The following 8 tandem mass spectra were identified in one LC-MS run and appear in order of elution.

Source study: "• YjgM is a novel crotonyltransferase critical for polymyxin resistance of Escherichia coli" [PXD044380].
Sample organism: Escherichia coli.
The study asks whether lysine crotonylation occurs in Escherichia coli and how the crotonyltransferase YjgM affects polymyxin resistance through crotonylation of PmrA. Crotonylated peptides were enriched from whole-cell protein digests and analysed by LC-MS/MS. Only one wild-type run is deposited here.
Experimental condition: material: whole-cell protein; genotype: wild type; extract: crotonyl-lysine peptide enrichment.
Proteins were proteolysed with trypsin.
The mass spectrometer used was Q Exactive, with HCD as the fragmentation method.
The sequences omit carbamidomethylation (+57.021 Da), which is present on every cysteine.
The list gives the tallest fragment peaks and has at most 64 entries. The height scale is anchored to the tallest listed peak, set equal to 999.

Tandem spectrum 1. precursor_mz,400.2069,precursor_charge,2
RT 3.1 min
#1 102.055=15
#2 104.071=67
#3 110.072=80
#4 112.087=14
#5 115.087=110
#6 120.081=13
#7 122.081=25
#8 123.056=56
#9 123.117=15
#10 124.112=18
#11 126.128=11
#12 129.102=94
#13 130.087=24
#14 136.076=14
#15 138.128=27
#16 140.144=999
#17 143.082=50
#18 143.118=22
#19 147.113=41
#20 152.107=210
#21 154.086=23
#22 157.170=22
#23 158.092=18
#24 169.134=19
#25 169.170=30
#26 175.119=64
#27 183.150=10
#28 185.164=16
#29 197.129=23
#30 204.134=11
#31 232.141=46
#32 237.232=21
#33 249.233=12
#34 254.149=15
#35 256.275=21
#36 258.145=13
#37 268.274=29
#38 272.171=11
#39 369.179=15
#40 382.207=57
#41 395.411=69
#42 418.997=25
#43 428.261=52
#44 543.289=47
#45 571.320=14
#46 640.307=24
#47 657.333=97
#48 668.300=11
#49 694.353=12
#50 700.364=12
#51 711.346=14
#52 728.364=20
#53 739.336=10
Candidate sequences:
  AANDK[+68.0262]GR (very high)
Elemental formula: C32H54N12O12
Monoisotopic mass: 798.3984 Da
Peak identities: 175.12 -> y1, 232.14 -> y2, 428.26 -> y3, 543.29 -> y4, 657.33 -> y5, 728.36 -> y6, 143.08 -> b2, 158.09 -> y1-NH3, 640.31 -> y5-NH3, 711.35 -> y6-NH3, 115.09 -> a2, 112.09 -> imm(R-NH3)

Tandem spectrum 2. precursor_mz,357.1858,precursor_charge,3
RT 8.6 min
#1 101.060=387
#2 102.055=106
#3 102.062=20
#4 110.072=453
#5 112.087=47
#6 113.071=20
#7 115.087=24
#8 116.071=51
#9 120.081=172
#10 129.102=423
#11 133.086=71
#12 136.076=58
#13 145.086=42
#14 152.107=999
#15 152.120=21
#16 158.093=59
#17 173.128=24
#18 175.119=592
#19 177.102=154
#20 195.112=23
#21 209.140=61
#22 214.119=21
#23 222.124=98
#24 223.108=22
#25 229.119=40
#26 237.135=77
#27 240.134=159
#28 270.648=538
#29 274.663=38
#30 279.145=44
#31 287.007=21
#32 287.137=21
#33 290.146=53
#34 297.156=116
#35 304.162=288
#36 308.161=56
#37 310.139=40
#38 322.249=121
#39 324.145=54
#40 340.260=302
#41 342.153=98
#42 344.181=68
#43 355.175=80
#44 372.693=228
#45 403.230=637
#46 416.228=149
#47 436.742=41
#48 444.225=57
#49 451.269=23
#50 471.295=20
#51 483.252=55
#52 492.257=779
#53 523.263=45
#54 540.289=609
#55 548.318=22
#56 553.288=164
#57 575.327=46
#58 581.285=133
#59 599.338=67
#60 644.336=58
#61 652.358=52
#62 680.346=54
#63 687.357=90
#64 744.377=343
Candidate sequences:
  EK[+68.0262]GFHVER (very high)
Elemental formula: C48H72N14O14
Monoisotopic mass: 1068.5352 Da
Peak identities: 175.12 -> y1, 304.16 -> y2, 403.23 -> y3, 540.29 -> y4, 270.65 -> y4²⁺, 687.36 -> y5, 344.18 -> y5²⁺, 744.38 -> y6, 372.69 -> y6²⁺, 158.09 -> y1-NH3, 287.14 -> y2-NH3, 523.26 -> y4-NH3, 308.16 -> b2-H2O, 102.06 -> a1, 209.14 -> internal HV-CO, 229.12 -> internal VE, 237.14 -> internal HV, 110.07 -> imm(H), 112.09 -> imm(R-NH3), 120.08 -> imm(F)

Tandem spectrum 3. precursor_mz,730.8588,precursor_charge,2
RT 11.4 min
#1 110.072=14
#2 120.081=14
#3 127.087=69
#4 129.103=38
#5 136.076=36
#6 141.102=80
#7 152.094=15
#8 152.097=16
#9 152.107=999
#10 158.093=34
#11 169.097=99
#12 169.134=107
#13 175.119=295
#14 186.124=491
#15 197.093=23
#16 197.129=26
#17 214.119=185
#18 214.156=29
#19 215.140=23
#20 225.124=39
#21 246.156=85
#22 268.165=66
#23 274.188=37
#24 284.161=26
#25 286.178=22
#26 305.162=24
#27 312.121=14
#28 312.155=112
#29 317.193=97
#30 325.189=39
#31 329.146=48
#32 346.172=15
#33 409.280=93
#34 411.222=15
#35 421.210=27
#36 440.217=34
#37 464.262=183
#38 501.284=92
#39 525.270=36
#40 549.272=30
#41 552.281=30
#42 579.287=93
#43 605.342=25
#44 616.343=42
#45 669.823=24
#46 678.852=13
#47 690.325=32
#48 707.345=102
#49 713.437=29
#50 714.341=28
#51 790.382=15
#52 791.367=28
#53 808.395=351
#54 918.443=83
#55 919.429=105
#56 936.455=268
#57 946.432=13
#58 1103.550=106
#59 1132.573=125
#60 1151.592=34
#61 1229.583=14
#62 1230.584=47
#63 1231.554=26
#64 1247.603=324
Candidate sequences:
  NVDK[+68.0262]QTQDFAAR (very high)
Elemental formula: C62H97N19O22
Monoisotopic mass: 1459.7056 Da
Peak identities: 175.12 -> y1, 246.16 -> y2, 317.19 -> y3, 464.26 -> y4, 579.29 -> y5, 707.35 -> y6, 808.40 -> y7, 936.46 -> y8, 1132.57 -> y9, 1247.60 -> y10, 214.12 -> b2, 329.15 -> b3, 525.27 -> b4, 158.09 -> y1-NH3, 690.33 -> y6-NH3, 790.38 -> y7-H2O, 791.37 -> y7-NH3, 918.44 -> y8-H2O, 919.43 -> y8-NH3, 1229.58 -> y10-H2O, 1230.58 -> y10-NH3, 197.09 -> b2-NH3, 312.12 -> b3-NH3, 186.12 -> a2, 284.16 -> internal DK[+68.0262]-CO, 312.16 -> internal DK[+68.0262], 325.19 -> internal K[+68.0262]Q, 411.22 -> internal VDK[+68.0262], 440.22 -> internal DK[+68.0262]Q, 120.08 -> imm(F)

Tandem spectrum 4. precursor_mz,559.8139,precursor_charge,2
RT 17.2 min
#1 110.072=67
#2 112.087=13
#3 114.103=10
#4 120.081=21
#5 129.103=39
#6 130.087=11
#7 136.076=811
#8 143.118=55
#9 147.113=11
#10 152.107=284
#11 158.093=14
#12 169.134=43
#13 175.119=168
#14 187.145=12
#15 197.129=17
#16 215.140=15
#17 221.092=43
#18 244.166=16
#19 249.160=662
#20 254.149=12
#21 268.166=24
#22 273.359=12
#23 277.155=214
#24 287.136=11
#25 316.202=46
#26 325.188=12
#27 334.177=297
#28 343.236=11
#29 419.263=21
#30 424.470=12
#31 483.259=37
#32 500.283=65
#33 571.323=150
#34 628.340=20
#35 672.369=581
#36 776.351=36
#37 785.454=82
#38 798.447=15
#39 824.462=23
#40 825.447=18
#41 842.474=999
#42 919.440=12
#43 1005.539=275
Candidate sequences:
  IYGITAK[+68.0262]ER (very high)
Elemental formula: C51H83N13O15
Monoisotopic mass: 1117.6132 Da
Peak identities: 175.12 -> y1, 500.28 -> y3, 571.32 -> y4, 672.37 -> y5, 785.45 -> y6, 842.47 -> y7, 1005.54 -> y8, 277.16 -> b2, 334.18 -> b3, 158.09 -> y1-NH3, 287.14 -> y2-NH3, 483.26 -> y3-NH3, 824.46 -> y7-H2O, 825.45 -> y7-NH3, 798.45 -> b7-NH3, 249.16 -> a2, 187.15 -> internal IT-CO, 197.13 -> internal IT-H2O, 215.14 -> internal IT, 221.09 -> internal YG, 268.17 -> internal AK[+68.0262], 112.09 -> imm(R-NH3), 136.08 -> imm(Y)

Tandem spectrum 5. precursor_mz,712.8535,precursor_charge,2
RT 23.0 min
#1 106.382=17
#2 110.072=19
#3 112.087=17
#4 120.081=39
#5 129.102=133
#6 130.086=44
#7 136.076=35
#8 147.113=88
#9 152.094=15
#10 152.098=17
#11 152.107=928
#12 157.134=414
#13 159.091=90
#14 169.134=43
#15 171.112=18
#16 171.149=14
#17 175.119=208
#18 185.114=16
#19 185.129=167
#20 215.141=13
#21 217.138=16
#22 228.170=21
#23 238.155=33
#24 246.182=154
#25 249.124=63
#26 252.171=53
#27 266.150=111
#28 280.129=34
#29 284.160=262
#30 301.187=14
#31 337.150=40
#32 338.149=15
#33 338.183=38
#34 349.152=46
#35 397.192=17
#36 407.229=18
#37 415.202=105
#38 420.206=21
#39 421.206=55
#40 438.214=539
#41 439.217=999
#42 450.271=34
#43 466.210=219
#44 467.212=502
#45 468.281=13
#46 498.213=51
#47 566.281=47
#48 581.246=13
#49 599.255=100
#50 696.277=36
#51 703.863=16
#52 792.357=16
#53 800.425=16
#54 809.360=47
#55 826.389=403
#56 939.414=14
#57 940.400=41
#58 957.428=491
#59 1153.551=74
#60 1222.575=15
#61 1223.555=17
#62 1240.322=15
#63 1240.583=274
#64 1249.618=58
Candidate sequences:
  AISK[+68.0262]MLNTCYR (very high)
Elemental formula: C61H101N17O18S2
Monoisotopic mass: 1423.6952 Da
Peak identities: 175.12 -> y1, 338.18 -> y2, 498.21 -> y3, 599.26 -> y4, 826.39 -> y6, 957.43 -> y7, 1153.55 -> y8, 1240.58 -> y9, 185.13 -> b2, 468.28 -> b4, 581.25 -> y4-H2O, 696.28 -> y5-NH3, 809.36 -> y6-NH3, 939.41 -> y7-H2O, 940.40 -> y7-NH3, 1222.58 -> y9-H2O, 1223.56 -> y9-NH3, 450.27 -> b4-H2O, 157.13 -> a2, 397.19 -> internal SK[+68.0262]M-H2O, 415.20 -> internal SK[+68.0262]M, 112.09 -> imm(R-NH3), 136.08 -> imm(Y)

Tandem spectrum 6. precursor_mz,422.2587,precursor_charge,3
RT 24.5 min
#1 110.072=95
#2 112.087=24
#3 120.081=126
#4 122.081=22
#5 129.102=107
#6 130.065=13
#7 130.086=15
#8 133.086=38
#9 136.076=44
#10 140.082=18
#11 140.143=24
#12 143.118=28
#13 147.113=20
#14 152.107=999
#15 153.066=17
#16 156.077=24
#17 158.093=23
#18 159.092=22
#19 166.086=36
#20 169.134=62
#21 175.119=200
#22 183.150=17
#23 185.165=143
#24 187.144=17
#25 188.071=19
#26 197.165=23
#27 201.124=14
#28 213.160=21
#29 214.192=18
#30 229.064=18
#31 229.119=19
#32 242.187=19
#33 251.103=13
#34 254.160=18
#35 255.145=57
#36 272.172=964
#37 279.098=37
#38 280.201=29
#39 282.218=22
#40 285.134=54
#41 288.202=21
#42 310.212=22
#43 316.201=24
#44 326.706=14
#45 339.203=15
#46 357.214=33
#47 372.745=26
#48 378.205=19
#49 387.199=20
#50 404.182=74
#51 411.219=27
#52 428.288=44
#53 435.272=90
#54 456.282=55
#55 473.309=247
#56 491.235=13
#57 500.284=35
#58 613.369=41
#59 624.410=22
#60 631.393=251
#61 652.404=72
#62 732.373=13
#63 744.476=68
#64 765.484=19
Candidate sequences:
  KIDVK[+68.0262]ILDPR (very high)
Elemental formula: C58H101N15O16
Monoisotopic mass: 1263.7551 Da
Peak identities: 175.12 -> y1, 272.17 -> y2, 387.20 -> y3, 500.28 -> y4, 613.37 -> y5, 242.19 -> b2, 357.21 -> b3, 456.28 -> b4, 652.40 -> b5, 326.71 -> b5²⁺, 765.48 -> b6, 158.09 -> y1-NH3, 254.16 -> y2-H2O, 255.15 -> y2-NH3, 339.20 -> b3-H2O, 214.19 -> a2, 428.29 -> a4, 624.41 -> a5, 112.09 -> imm(R-NH3)

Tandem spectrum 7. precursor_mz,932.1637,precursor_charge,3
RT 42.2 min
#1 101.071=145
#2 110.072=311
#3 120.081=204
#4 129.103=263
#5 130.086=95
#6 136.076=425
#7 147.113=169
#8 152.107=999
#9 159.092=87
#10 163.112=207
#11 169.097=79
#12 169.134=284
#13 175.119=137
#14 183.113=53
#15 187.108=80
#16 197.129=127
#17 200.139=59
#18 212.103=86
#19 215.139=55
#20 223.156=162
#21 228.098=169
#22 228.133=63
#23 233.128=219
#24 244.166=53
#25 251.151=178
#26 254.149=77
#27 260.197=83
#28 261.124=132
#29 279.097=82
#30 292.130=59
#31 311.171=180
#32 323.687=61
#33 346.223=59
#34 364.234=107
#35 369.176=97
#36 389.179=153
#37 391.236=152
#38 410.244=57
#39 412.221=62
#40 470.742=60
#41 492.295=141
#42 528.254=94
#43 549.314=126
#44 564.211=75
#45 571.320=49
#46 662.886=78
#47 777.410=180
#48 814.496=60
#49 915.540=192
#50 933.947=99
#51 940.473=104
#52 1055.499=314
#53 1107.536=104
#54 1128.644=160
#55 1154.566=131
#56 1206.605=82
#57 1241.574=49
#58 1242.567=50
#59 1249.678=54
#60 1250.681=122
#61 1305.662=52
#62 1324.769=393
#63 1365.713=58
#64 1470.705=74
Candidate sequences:
  HIIQGPMYDVSGTAPVNVTNK[+68.0262]MLLK (very high)
Elemental formula: C125H204N32O36S2
Monoisotopic mass: 2793.4557 Da
Peak identities: 147.11 -> y1, 260.20 -> y2, 814.50 -> y6, 915.54 -> y7, 1128.64 -> y9, 1324.77 -> y11, 662.89 -> y11²⁺, 251.15 -> b2, 364.23 -> b3, 492.30 -> b4, 549.31 -> b5, 323.69 -> b6²⁺, 777.41 -> b7, 940.47 -> b8, 470.74 -> b8²⁺, 1055.50 -> b9, 528.25 -> b9²⁺, 1154.57 -> b10, 1470.71 -> b14, 129.10 -> y1-H2O, 130.09 -> y1-NH3, 346.22 -> b3-H2O, 223.16 -> a2, 169.10 -> internal AP, 169.13 -> internal PV-CO, 187.11 -> internal VS, 197.13 -> internal PV, 279.10 -> internal YD, 311.17 -> internal NK[+68.0262], 412.22 -> internal TNK[+68.0262], 101.07 -> imm(Q), 110.07 -> imm(H), 136.08 -> imm(Y)

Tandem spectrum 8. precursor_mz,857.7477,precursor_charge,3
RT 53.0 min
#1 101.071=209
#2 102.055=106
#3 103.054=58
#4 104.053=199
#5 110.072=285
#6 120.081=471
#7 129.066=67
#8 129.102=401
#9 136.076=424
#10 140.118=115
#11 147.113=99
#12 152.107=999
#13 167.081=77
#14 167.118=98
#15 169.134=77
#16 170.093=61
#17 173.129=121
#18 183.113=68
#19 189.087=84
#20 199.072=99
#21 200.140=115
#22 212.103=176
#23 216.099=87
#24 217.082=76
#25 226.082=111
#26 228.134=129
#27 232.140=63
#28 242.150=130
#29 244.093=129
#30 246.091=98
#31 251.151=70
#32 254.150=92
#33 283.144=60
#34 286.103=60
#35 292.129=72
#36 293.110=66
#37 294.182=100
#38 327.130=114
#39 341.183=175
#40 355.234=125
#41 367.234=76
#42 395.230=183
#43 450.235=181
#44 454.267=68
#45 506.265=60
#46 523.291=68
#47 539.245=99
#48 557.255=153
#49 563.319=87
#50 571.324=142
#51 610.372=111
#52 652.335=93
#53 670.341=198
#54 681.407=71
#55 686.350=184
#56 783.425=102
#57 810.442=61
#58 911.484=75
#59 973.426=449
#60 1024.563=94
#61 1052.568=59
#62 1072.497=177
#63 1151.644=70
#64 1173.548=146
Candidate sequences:
  DTSGK[+68.0262]LIQLMNETVDGDYQTFK (very high)
Elemental formula: C112H175N27O40S
Monoisotopic mass: 2570.2210 Da
Peak identities: 147.11 -> y1, 294.18 -> y2, 395.23 -> y3, 523.29 -> y4, 686.35 -> y5, 973.43 -> y8, 1072.50 -> y9, 1173.55 -> y10, 217.08 -> b2, 557.26 -> b5, 670.34 -> b6, 783.43 -> b7, 911.48 -> b8, 1024.56 -> b9, 129.10 -> y1-H2O, 506.27 -> y4-NH3, 199.07 -> b2-H2O, 286.10 -> b3-H2O, 539.25 -> b5-H2O, 652.34 -> b6-H2O, 189.09 -> a2, 216.10 -> internal NE-CO, 226.08 -> internal NE-H2O, 242.15 -> internal IQ, 244.09 -> internal NE, 246.09 -> internal MN, 254.15 -> internal GK[+68.0262], 292.13 -> internal YQ, 341.18 -> internal SGK[+68.0262], 355.23 -> internal LIQ, 367.23 -> internal GK[+68.0262]L, 454.27 -> internal SGK[+68.0262]L, 101.07 -> imm(Q), 102.06 -> imm(E), 104.05 -> imm(M), 120.08 -> imm(F), 136.08 -> imm(Y)